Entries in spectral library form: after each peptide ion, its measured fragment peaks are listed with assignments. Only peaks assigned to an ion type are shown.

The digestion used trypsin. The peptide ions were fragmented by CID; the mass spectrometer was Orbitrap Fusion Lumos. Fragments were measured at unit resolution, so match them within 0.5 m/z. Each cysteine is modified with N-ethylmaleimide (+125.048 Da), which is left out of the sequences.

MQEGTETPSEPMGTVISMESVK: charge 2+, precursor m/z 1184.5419
[
680.0=13 y6
759.1=16 b7-H2O
777.0=10 b7
793.3=14 y7
892.4=8 y8
1050.4=8 y10
1072.2=18 b10-H2O
1090.2=13 b10
1278.7=68 y12
1407.5=6 y13
1494.7=5 y14
1591.7=100 y15
1592.6=12 y15 iso1
1688.7=6 b16
1692.7=29 y16
]
P(correct): 0.99

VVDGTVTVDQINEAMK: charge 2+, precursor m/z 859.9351
[
314.2=9 b3
349.1=8 y3
454.2=10 b5-H2O
472.2=9 b5
553.1=24 b6-H2O
571.1=11 b6
591.9=15 y5
654.2=10 b7-H2O
672.1=12 b7
705.0=11 y6
753.3=26 b8-H2O
771.1=14 b8
833.3=18 y7
851.0=22 parent-H2O^2
948.2=100 y8
1047.4=25 y9
1109.4=10 b11-H2O
1127.7=13 b11
1148.5=94 y10
1247.5=25 y11
1370.7=9 b13
1520.6=10 y14
1572.6=10 b15
]
P(correct): 0.99

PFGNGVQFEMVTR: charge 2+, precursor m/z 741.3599
[
456.0=13 b5-NH3
506.2=23 y4
555.2=14 b6-NH3
572.0=22 b6
635.3=30 y5
692.6=15 y12^2
732.2=55 parent-H2O^2
782.1=45 y6
829.4=14 b8-H2O
910.1=100 y7
1066.4=35 y9
1180.5=17 y10
1220.4=17 y11-NH3
1237.6=54 y11
]
P(correct): 0.99